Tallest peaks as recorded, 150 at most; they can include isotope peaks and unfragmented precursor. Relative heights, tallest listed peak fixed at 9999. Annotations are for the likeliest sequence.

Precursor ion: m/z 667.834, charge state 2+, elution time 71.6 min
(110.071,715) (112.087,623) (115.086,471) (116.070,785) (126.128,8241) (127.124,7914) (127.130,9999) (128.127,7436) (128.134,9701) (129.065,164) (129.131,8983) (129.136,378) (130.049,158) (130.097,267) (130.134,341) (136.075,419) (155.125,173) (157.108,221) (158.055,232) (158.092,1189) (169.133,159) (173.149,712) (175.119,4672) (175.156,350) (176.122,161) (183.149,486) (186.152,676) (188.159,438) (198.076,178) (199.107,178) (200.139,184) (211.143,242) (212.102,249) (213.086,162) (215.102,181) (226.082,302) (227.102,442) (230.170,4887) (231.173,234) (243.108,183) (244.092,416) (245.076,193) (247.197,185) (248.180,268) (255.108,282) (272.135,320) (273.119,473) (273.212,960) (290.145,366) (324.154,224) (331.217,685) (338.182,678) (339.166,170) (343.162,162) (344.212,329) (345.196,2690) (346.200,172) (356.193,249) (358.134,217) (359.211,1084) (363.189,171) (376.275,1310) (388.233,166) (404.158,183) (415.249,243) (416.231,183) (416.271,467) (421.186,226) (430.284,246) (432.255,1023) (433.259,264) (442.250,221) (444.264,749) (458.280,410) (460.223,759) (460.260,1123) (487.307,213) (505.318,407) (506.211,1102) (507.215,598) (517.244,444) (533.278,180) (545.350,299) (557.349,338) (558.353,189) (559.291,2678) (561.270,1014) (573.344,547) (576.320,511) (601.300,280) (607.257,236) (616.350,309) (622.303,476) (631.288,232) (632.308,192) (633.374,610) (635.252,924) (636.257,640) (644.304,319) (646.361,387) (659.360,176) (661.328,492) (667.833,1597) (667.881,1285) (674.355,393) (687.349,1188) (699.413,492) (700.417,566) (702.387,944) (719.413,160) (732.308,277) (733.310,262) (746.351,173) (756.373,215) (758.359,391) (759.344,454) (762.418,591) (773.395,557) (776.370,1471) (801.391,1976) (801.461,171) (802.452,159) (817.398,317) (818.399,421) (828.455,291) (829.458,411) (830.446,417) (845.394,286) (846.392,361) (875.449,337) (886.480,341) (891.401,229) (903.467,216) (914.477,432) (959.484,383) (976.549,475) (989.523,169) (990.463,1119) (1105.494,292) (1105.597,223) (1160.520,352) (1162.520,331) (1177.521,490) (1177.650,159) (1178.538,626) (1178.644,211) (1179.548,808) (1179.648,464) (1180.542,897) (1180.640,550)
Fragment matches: y(1) +R at 175.119; y(2) +D at 290.145; y(3) +M at 421.186; y(6) +QNL at 776.370; y(7) +D at 891.401; y(8) +V at 990.463; b(1) +(+229.16)-D at 345.196; b(2) +V at 444.264; b(3) +D at 559.291; b(4) +Q at 687.349; b(5) +N at 801.391; b(6) +L at 914.477; y(1)-18 at 157.108; y(1)-17 at 158.092; y(2)-18 at 272.135; y(2)-17 at 273.119; y(3)-17 at 404.158; y(4)-17 at 517.244; y(5)-17 at 631.288; y(6)-18 at 758.359; y(6)-17 at 759.344; a(2) at 416.271; a(5) at 773.395; a(6) at 886.480; precursor^2 at 667.833; int. VDQ at 343.162; int. QNL at 356.193; int. DQN at 358.134; immonium R-17 at 112.087; cleaved tag at 230.170; tag reporter at 126.128; tag reporter at 127.124; tag reporter at 127.130; tag reporter at 128.127; tag reporter at 128.134; tag reporter at 129.131; tag reporter at 129.136; tag reporter at 130.134; y(1) iso1 at 176.122; cleaved tag iso1 at 231.173; b(1) iso1 at 346.200
Interpretation: (+229.16)-DVDQNLMDR (firm, 99%)
Theoretical neutral mass: 1333.6499 Da
Bonds covered: 8 of 8
Protein: Laminin subunit gamma-1 (LAMC1, P11047)
Residues: 1094-1102
Species: Homo sapiens

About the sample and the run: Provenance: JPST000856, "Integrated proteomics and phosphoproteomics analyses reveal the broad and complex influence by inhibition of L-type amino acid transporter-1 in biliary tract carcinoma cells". Material from Homo sapiens was analysed. Conditions of this sample: strain: KKU-055; material: biliary tract cancer cells; extract: whole proteome. Protease: trypsin. Run on Q Exactive.